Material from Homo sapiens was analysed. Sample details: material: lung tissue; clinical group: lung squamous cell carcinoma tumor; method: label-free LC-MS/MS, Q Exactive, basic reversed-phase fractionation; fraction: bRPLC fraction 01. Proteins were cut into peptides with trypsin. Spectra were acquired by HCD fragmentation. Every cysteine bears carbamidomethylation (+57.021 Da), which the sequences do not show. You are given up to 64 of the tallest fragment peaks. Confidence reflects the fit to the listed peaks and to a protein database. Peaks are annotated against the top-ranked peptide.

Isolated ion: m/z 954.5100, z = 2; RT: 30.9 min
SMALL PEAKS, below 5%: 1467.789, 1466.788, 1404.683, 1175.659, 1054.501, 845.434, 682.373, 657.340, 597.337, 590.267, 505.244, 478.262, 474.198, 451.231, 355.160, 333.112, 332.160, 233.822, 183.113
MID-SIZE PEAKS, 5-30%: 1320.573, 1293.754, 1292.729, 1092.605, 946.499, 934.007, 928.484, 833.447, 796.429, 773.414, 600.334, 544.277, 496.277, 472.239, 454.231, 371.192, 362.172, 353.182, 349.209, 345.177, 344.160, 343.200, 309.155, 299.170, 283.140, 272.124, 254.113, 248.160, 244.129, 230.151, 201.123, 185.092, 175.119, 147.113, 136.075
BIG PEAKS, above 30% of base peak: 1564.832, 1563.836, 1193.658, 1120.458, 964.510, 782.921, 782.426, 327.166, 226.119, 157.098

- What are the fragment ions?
  y1 = 147.113, b1 = 157.098, int. VT-H2O = 183.113, int. PS = 185.092, int. VT = 201.123, b2-H2O = 226.119, y2-H2O = 230.151, b2 = 244.129, y2 = 248.160, int. PSS-H2O = 254.113, int. PSS = 272.124, int. PAN = 283.140, b3-H2O = 327.166, b3 = 345.177, y3 = 349.209, int. PSSV = 371.192, int. PSSVT = 472.239, y4-H2O = 478.262, y4 = 496.277, y11(2+) = 597.337, int. PSSVTK = 600.334, b13(2+) = 657.340, y6 = 682.373, y15-H2O(2+) = 773.414, y15(2+) = 782.426, y7 = 796.429, y9-H2O = 946.499, y9 = 964.510, y10 = 1092.605, y11-H2O = 1175.659, y11 = 1193.658, y12 = 1292.729, y14 = 1466.788, y14+i = 1467.789, y15 = 1563.836, y15+i = 1564.832

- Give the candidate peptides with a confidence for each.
  (+43.01)-LSTPSSVTKPANSVFTTK - 0.99

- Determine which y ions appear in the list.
  y1, y2, y3, y4, y6, y7, y9, y10, y11, y12, y14 and y15.

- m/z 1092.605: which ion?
  Identity of m/z 1092.605: y10 - the last 10 residues (KPANSVFTTK), charge 1+.

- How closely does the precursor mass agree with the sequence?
  Calculation gives m/z 954.5073, hence an error of +2.8 ppm.

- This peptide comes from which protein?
  Zinc finger CCCH-type antiviral protein 1 (ZC3HAV1, Q7Z2W4), residues 589 to 606.